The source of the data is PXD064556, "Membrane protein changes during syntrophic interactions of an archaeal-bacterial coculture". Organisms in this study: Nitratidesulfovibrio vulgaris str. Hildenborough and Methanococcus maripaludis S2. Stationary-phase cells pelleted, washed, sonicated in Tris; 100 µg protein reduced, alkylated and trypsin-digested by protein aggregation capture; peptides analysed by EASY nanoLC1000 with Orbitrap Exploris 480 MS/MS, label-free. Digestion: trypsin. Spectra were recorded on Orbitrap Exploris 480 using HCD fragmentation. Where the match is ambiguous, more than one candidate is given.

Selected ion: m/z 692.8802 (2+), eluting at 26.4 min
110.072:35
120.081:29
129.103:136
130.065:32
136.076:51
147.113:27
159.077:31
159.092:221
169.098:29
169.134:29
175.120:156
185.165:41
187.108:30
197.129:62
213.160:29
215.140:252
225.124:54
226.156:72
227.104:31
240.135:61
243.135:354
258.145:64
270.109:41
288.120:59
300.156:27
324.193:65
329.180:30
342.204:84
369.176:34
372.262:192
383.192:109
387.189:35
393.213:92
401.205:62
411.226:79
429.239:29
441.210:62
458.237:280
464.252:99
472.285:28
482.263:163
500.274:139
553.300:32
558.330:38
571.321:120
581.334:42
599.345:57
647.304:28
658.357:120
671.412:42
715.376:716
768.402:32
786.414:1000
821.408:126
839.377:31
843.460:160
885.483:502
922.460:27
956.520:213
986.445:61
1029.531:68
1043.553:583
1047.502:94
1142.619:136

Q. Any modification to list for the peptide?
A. No, there is none to report.

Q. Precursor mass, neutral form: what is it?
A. Result 1383.746 Da; calc: (m/z − 1.00728) × 2.

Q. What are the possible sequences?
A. ELVSAVAGSLPADR
Certainty: 99%

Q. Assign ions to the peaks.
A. 159.077 = internal-SA | 169.098 = internal-PA | 175.120 = y1 | 185.165 = internal-LV-CO | 187.108 = internal-VS | 213.160 = internal-LV | 215.140 = a2 | 225.124 = b2-H2O | 240.135 = internal-VSA-H2O | 243.135 = b2 | 258.145 = internal-VSA | 324.193 = b3-H2O | 342.204 = b3 | 411.226 = b4-H2O | 429.239 = b4 | 441.210 = y4-NH3 | 458.237 = y4 | 482.263 = b5-H2O | 500.274 = b5 | 571.321 = y5 | 581.334 = b6-H2O | 599.345 = b6 | 658.357 = y6 | 715.376 = y7 | 768.402 = y8-H2O | 786.414 = y8 | 885.483 = y9 | 956.520 = y10 | 1043.553 = y11 | 1142.619 = y12

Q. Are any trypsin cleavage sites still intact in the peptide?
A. There are none.

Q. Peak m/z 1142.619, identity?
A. m/z 1142.619, ion y12, the last 12 residues (VSAVAGSLPADR), charge 1+.